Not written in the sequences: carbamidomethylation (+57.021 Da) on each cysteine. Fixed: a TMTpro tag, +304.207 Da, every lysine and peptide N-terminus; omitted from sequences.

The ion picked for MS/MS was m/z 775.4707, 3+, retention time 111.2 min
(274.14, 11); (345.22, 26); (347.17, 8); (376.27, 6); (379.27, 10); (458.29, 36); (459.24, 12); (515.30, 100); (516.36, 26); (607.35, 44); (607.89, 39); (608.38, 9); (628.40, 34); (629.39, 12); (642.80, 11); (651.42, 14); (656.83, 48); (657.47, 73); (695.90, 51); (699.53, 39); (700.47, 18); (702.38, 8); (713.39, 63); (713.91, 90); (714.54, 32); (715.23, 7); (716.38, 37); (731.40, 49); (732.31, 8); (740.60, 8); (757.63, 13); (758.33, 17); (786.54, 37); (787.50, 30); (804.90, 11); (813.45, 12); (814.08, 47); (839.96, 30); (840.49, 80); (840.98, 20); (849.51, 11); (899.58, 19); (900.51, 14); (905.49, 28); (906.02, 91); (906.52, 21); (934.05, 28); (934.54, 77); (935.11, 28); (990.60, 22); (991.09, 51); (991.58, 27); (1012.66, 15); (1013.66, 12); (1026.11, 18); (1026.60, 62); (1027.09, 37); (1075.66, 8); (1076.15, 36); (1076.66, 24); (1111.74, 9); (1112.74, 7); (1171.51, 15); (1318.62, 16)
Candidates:
  APAAVGTGVNAVLLSALGLAVR (very strong, 99%)
Elemental formula: C98[13C]7H183N27[15N]2O29
Mass error: -0.4 ppm
Intensity explained: 47%
Bond coverage: 12 of 21
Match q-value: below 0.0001
Protein's organism: Streptomyces formicae
Observed mass: 2323.390 Da
Residues whose order the peaks leave open: P2-A11
Interpreted peaks:
(274.14, 11) y2; (345.22, 26) y3; (347.17, 8) unassigned; (376.27, 6) b1; (379.27, 10) unassigned; (458.29, 36) y4; (459.24, 12) y4 isotope; (515.30, 100) y5; (516.36, 26) unassigned; (607.35, 44) b11++; (607.89, 39) unassigned; (608.38, 9) unassigned; (628.40, 34) y6; (629.39, 12) y6 isotope; (642.80, 11) unassigned; (651.42, 14) unassigned; (656.83, 48) b12++; (657.47, 73) unassigned; (695.90, 51) unassigned; (699.53, 39) y7; (700.47, 18) y7 isotope; (702.38, 8) unassigned; (713.39, 63) unassigned; (713.91, 90) b13++; (714.54, 32) unassigned; (715.23, 7) unassigned; (716.38, 37) unassigned; (731.40, 49) unassigned; (732.31, 8) unassigned; (740.60, 8) unassigned; (757.63, 13) unassigned; (758.33, 17) unassigned; (786.54, 37) y8; (787.50, 30) unassigned; (804.90, 11) unassigned; (813.45, 12) b15++; (814.08, 47) unassigned; (839.96, 30) unassigned; (840.49, 80) unassigned; (840.98, 20) unassigned; (849.51, 11) unassigned; (899.58, 19) y9; (900.51, 14) y9 isotope; (905.49, 28) unassigned; (906.02, 91) b17++; (906.52, 21) unassigned; (934.05, 28) unassigned; (934.54, 77) b18++; (935.11, 28) unassigned; (990.60, 22) unassigned; (991.09, 51) b19++; (991.58, 27) unassigned; (1012.66, 15) y10; (1013.66, 12) y10 isotope; (1026.11, 18) unassigned; (1026.60, 62) b20++; (1027.09, 37) unassigned; (1075.66, 8) b21++; (1076.15, 36) unassigned; (1076.66, 24) unassigned; (1111.74, 9) y11; (1112.74, 7) y11 isotope; (1171.51, 15) unassigned; (1318.62, 16) unassigned

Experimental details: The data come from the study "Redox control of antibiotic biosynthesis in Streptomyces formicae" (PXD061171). organism=Streptomyces formicae. Sample details: material: whole-cell biomass; medium: SFM agar; time: 5 days growth. enzyme=trypsin. Recorded with CID fragmentation (instrument: Orbitrap Eclipse). Fragments were measured at unit resolution, so match them within 0.5 m/z.